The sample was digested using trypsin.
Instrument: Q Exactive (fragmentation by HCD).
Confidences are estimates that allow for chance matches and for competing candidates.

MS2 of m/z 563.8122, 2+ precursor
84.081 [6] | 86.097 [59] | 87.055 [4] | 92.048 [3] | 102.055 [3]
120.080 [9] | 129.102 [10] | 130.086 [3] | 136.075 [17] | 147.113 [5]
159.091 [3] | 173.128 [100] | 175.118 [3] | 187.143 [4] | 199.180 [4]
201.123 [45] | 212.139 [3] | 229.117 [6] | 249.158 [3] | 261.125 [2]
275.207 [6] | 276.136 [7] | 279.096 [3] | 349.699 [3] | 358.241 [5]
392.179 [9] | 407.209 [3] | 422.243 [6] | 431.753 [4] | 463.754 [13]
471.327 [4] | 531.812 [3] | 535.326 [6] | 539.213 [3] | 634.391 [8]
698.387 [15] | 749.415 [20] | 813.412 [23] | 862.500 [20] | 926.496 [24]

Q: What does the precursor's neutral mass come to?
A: 1125.610 Da, i.e. (m/z − 1.00728) × 2.

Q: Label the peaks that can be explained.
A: 173.13 a2; 86.10 imm L/I; 201.12 b2; 926.50 y7; 813.41 y6; 862.50 y7-CH4SO; 749.42 y6-CH4SO; 136.08 imm Y; 698.39 y5; 463.75 y7++; 129.10 y1-H2O; 392.18 int(LDY); 634.39 y5-CH4SO; 276.14 int(M[Oxidation]K); 422.24 y3; 535.33 y4; 275.21 y2; 84.08 imm K-NH3; 229.12 int(LD); 147.11 y1; 358.24 y3-CH4SO; 431.75 y7-CH4SO++; 471.33 y4-CH4SO; 279.10 int(DY); 130.09 y1-NH3; 531.81 prec-CH4SO++; 539.21 int(DYLM[Oxidation]); 349.70 y5++; 407.21 y6++; 261.13 int(LM[Oxidation])

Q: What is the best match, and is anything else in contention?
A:
1. SLLDYLM[Oxidation]KK, probability 0.99

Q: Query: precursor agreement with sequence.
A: Theoretical m/z 563.8125; mass error -0.5 ppm.

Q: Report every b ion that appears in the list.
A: b2.